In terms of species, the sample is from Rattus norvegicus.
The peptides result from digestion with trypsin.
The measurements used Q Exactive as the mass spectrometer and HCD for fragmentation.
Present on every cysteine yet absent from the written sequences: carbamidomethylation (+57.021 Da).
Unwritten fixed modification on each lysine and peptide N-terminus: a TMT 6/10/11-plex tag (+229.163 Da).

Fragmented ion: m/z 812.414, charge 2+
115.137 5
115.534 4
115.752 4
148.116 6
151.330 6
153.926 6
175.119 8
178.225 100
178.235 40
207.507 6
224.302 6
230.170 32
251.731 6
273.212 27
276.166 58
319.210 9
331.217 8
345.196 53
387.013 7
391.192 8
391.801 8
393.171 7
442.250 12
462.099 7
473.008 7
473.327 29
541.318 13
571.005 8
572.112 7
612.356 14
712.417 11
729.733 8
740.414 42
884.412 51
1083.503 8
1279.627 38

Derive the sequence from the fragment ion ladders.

Precursor at m/z 812.414 and 2+, hence neutral mass 1622.813 Da.

y ladder (C-terminus first), start = water + proton (19.018):
y1 175.119: +156.101 = R
y2 276.166: +101.047 = T
y3 391.192: +115.026 = D
y(n) 884.412: +493.220 = a stretch of undetermined residues
y(n) 1083.503: +199.091 = a gap (could be A + Q, in either order)
y(n) 1279.627: +196.124 = a gap (could be P + V, in either order)
Going from the last y ion to the whole peptide (MH+): 344.19 = D with the terminal +229.16

b series from the N-terminal end, starting value H+ (1.007):
b1 345.196: +344.189 = D with the terminal +229.16
b2 442.250: +97.054 = P
b3 541.318: +99.068 = V
b4 612.356: +71.038 = A
b5 740.414: +128.058 = Q

From these steps alone: DPVAQ[493.220]DTR.

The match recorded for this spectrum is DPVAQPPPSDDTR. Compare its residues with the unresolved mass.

- PPPSD: calculated 493.217, observed 493.220
Calculated mass 1622.810 Da; observed 1622.813 Da.

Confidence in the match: secure
What each peak is:
ion	m/z
y2	276.166
b1	345.196
y8	884.412
b5	740.414
y12	1279.627
whole tag	230.170
b4	612.356
b3	541.318
b2	442.250
a5	712.417
y1	175.119
y3	391.192
y10	1083.503